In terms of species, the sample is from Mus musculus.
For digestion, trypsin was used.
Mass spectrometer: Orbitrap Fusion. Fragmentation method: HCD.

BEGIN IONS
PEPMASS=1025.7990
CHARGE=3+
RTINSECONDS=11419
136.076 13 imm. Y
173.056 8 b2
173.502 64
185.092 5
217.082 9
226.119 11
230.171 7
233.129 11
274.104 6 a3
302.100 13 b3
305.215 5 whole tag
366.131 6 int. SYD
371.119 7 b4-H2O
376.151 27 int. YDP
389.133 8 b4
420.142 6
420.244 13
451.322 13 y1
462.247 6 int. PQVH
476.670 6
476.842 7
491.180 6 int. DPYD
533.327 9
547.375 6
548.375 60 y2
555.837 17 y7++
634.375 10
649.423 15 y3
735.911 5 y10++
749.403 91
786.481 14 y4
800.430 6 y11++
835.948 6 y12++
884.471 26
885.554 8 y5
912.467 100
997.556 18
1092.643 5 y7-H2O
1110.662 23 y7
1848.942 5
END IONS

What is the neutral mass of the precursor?
Multiplying (m/z − 1.00728) by 3 gives a neutral mass of 3074.375 Da.

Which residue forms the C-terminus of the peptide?
Lysine, K.

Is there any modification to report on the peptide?
Yes, this peptide has a TMTpro tag on K24.

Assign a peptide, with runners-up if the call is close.
#1 DGESYDPYDFSEAETQMPQVHTPK(tmtpro): 0.99

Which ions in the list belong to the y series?
y1, y2, y3, y4, y5, y7, y10, y11 and y12.

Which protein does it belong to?
DNA replication licensing factor MCM3 (Mcm3, P25206), residues 698 to 721.

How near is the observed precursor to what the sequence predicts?
The calculated value is m/z 1025.7998, and the resulting error is -0.8 ppm.

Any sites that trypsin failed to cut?
Missed cleavages: none.